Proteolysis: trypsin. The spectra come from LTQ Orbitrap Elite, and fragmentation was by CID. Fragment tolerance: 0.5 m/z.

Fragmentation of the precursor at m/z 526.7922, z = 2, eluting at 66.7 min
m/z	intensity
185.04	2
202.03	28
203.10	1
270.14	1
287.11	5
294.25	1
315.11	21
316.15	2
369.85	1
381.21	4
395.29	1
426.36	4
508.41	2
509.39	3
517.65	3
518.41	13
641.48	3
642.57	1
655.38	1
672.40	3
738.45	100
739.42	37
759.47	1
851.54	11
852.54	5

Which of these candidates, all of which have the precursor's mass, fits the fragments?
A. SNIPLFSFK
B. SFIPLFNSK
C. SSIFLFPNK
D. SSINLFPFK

A
Matched b and y ions: 11 for A, 0 for B, 0 for C and 3 for D.

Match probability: 99%
Peaks accounted for: {"185.04": "b2-NH3+", "202.03": "b2+", "287.11": "a3+", "294.25": "y2+", "315.11": "b3+", "381.21": "y3+", "426.36": "y7++", "641.48": "y5+", "642.57": "y5+ 13C", "655.38": "b6-NH3+", "672.40": "b6+", "738.45": "y6+", "739.42": "y6+ 13C", "759.47": "b7+", "851.54": "y7+", "852.54": "y7+ 13C"}